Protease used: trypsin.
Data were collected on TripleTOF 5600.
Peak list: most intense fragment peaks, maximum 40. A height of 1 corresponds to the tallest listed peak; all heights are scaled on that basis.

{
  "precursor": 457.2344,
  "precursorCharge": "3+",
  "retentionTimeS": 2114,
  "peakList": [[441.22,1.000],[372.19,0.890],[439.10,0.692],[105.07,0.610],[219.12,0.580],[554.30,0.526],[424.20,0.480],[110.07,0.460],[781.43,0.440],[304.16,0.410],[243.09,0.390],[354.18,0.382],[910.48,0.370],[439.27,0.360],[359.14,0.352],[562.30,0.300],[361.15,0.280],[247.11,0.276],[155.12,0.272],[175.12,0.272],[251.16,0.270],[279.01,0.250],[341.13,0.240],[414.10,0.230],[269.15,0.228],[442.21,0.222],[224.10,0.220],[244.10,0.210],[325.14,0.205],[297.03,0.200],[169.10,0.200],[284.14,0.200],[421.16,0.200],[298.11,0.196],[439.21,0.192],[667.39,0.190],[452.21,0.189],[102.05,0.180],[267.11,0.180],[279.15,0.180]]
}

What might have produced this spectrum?
M[Oxidation]VNVENLIHER
Probability correct: 0.99
Other candidates: -

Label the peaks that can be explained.
110.07 -> imm. H | 175.12 -> y1 | 219.12 -> a2 | 247.11 -> b2 | 267.11 -> internal HE | 304.16 -> y2 | 361.15 -> b3 | 424.20 -> y3-NH3 | 441.22 -> y3 | 442.21 -> b4-H2O | 554.30 -> y4 | 562.30 -> y9++ | 667.39 -> y5 | 781.43 -> y6 | 910.48 -> y7

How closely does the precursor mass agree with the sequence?
The m/z should be 457.2346 in theory, so the error is -0.4 ppm.